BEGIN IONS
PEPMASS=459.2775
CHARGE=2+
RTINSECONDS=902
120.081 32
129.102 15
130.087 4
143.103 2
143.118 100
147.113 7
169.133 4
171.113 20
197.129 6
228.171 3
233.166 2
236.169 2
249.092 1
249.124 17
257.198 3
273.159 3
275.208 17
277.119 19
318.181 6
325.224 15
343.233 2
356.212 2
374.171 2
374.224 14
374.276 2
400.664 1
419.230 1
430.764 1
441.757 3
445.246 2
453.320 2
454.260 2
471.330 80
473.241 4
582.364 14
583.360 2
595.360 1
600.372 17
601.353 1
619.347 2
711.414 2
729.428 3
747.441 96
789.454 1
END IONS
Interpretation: GIFEPVKK
Match probability: 99%
Alternative assignments: none
PTMs: none
Calculated monoisotopic mass: 916.5382 Da
Precursor mass error: +2.4 ppm
Matched intensity: 95%
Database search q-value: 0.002
Protein: Translation initiation factor 5A (eif5a, Q6LYN8)
Residues: 49-56
Species: Methanococcus maripaludis
Observed mass: 916.540 Da
Cleavage: one end was not made by the enzyme
Ion assignments:
* 147.11 = y1
* 275.21 = y2
* 374.28 = y3
* 471.33 = y4
* 236.17 = y4^2+
* 600.37 = y5
* 747.44 = y6
* 374.22 = y6^2+
* 430.76 = y7^2+
* 171.11 = b2
* 318.18 = b3
* 129.10 = y1-H2O
* 130.09 = y1-NH3
* 257.20 = y2-H2O
* 453.32 = y4-H2O
* 582.36 = y5-H2O
* 729.43 = y6-H2O
* 143.12 = a2
* 169.13 = int. PV-CO
* 197.13 = int. PV
* 228.17 = int. VK
* 249.12 = int. FE-CO
* 277.12 = int. FE
* 325.22 = int. PVK
* 374.17 = int. FEP
* 473.24 = int. FEPV
* 120.08 = imm(F)

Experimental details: The study's record names Nitratidesulfovibrio vulgaris str. Hildenborough and Methanococcus maripaludis S2. Conditions of this sample: treatment: monoculture; material: whole cells; medium: CCMA medium, anaerobic, 37 °C; time: stationary phase. For digestion, trypsin was used. Tandem mass spectra were obtained on Orbitrap Exploris 480 by means of HCD fragmentation.